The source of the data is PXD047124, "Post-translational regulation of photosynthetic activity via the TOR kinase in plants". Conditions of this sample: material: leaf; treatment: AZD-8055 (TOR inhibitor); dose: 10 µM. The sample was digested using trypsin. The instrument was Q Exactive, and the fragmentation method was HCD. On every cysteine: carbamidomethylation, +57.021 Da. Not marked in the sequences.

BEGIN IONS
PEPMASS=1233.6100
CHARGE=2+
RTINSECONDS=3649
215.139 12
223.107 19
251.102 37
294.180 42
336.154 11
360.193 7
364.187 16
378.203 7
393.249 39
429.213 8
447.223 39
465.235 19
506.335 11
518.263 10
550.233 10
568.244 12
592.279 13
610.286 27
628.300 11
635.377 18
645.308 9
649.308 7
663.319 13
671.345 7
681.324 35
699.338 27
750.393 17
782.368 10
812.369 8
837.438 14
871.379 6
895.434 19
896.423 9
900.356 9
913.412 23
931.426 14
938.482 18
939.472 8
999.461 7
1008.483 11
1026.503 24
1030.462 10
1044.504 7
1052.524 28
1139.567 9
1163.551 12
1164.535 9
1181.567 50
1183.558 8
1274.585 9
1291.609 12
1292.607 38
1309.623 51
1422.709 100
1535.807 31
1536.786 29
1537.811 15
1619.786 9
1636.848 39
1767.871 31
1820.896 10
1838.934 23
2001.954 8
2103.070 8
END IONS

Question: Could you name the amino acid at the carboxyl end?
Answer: Lysine, K.

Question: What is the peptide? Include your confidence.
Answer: SYITYAMTLLQENTSDEIVFK (99%)

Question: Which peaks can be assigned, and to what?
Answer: internal IT at 215.139, a2 at 223.107, b2 at 251.102, y2 at 294.180, internal TYA at 336.154, internal YIT-H2O at 360.193, b3 at 364.187, internal YIT at 378.203, y3 at 393.249, b4-H2O at 447.223, b4 at 465.235, y4 at 506.335, b5-H2O at 610.286, b5 at 628.300, y5 at 635.377, b6-H2O at 681.324, b6 at 699.338, y6 at 750.393, b7-H2O at 812.369, y7 at 837.438, b8-H2O at 913.412, b8 at 931.426, y8 at 938.482, b9-H2O at 1026.503, b9 at 1044.504, y9 at 1052.524, b10-H2O at 1139.567, y10-H2O at 1163.551, y10-NH3 at 1164.535, y10 at 1181.567, y11-H2O at 1291.609, y11-NH3 at 1292.607, y11 at 1309.623, y12 at 1422.709, y13 at 1535.807, y14-NH3 at 1619.786, y14 at 1636.848, y15 at 1767.871, y16-H2O at 1820.896, y16 at 1838.934, y17 at 2001.954, y18 at 2103.070

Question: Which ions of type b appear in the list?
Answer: b2, b3, b4, b5, b6, b8 and b9.

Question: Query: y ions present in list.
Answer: y2, y3, y4, y5, y6, y7, y8, y9, y10, y11, y12, y13, y14, y15, y16, y17 and y18.

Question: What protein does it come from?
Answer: Ribonuclease P protein subunit p25-like protein (LOC104221418, A0A1U7VSC2, Nicotiana sylvestris), residues 31 to 51; number of other genes with the same peptide: 1.

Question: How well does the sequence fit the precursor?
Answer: A theoretical m/z of 1233.6091 puts the error at +0.8 ppm.